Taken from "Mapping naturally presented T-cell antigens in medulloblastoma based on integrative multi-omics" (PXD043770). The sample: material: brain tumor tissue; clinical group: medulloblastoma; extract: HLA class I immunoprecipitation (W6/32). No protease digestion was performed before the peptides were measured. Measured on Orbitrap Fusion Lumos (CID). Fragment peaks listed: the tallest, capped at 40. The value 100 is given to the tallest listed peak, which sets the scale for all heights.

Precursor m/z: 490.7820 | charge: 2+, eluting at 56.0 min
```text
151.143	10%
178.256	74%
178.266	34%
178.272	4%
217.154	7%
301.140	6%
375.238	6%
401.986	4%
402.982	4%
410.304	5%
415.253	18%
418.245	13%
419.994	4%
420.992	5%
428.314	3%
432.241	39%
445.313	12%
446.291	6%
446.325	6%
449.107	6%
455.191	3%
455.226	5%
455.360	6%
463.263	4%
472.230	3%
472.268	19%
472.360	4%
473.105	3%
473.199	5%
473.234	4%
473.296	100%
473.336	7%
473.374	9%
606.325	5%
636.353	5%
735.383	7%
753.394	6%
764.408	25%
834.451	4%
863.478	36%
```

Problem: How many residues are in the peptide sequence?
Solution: 9 residues in total.

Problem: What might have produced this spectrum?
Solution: KVFGGFQVV, probability 0.99

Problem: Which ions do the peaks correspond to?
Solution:
217.154  y2+
375.238  b3+
432.241  b8++
606.325  y6+
636.353  b6+
753.394  y7+
764.408  b7+
863.478  b8+

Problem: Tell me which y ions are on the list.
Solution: y2, y6 and y7.

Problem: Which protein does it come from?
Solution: Transcription factor HES-1 (HES1, Q14469), residues 214 to 222.

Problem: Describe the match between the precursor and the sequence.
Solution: Expected m/z 490.7818; deviation +0.4 ppm.